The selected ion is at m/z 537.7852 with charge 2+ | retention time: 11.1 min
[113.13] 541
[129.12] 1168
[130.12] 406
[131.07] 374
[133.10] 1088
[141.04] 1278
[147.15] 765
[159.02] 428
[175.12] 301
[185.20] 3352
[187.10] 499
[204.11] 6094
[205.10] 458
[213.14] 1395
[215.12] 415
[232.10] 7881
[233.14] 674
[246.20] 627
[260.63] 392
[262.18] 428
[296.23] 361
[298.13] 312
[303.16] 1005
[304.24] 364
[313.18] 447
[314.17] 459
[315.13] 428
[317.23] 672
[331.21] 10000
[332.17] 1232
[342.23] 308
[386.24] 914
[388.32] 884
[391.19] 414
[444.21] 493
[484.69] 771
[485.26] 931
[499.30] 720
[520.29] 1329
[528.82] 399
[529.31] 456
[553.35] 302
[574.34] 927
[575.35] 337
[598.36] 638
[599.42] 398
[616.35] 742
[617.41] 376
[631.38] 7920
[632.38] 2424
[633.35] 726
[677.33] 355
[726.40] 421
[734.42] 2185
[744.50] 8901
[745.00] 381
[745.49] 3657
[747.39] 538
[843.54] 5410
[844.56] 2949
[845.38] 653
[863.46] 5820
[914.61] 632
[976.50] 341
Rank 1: C(cam)AVLGGEAAVK
Match confidence: 99%
Modified residues: carbamidomethylation on C1; Precursor mass error: +1.8 ppm; Share of listed intensity explained: 63%; Stretches of unproven order: G6-E7
Fragment annotation:
[113.13] 541 (n/a)
[129.12] 1168 (y1-H2O+)
[130.12] 406 (n/a)
[131.07] 374 (n/a)
[133.10] 1088 (a1+)
[141.04] 1278 (n/a)
[147.15] 765 (y1+)
[159.02] 428 (n/a)
[175.12] 301 (n/a)
[185.20] 3352 (n/a)
[187.10] 499 (n/a)
[204.11] 6094 (a2+)
[205.10] 458 (n/a)
[213.14] 1395 (n/a)
[215.12] 415 (n/a)
[232.10] 7881 (b2+)
[233.14] 674 (n/a)
[246.20] 627 (y2+)
[260.63] 392 (n/a)
[262.18] 428 (n/a)
[296.23] 361 (n/a)
[298.13] 312 (n/a)
[303.16] 1005 (a3+)
[304.24] 364 (n/a)
[313.18] 447 (b3-H2O+)
[314.17] 459 (n/a)
[315.13] 428 (n/a)
[317.23] 672 (y3+)
[331.21] 10000 (b3+)
[332.17] 1232 (n/a)
[342.23] 308 (n/a)
[386.24] 914 (n/a)
[388.32] 884 (y4+)
[391.19] 414 (n/a)
[444.21] 493 (b4+)
[484.69] 771 (n/a)
[485.26] 931 (n/a)
[499.30] 720 (y5-H2O+)
[520.29] 1329 (n/a)
[528.82] 399 (precursor-H2O++)
[529.31] 456 (n/a)
[553.35] 302 (n/a)
[574.34] 927 (y6+)
[575.35] 337 (y6+ M+1)
[598.36] 638 (n/a)
[599.42] 398 (n/a)
[616.35] 742 (n/a)
[617.41] 376 (n/a)
[631.38] 7920 (y7+)
[632.38] 2424 (y7+ M+1)
[633.35] 726 (n/a)
[677.33] 355 (n/a)
[726.40] 421 (y8-H2O+)
[734.42] 2185 (n/a)
[744.50] 8901 (y8+)
[745.00] 381 (n/a)
[745.49] 3657 (n/a)
[747.39] 538 (n/a)
[843.54] 5410 (y9+)
[844.56] 2949 (y9+ M+1)
[845.38] 653 (n/a)
[863.46] 5820 (n/a)
[914.61] 632 (y10+)
[976.50] 341 (n/a)

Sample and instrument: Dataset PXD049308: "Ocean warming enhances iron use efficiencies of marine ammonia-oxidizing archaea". organism=Nitrosopumilus maritimus SCM1. Enzyme used for proteolysis: trypsin. Spectra were acquired on Orbitrap Fusion. Fragment masses are of low resolution, good to about 0.5 m/z.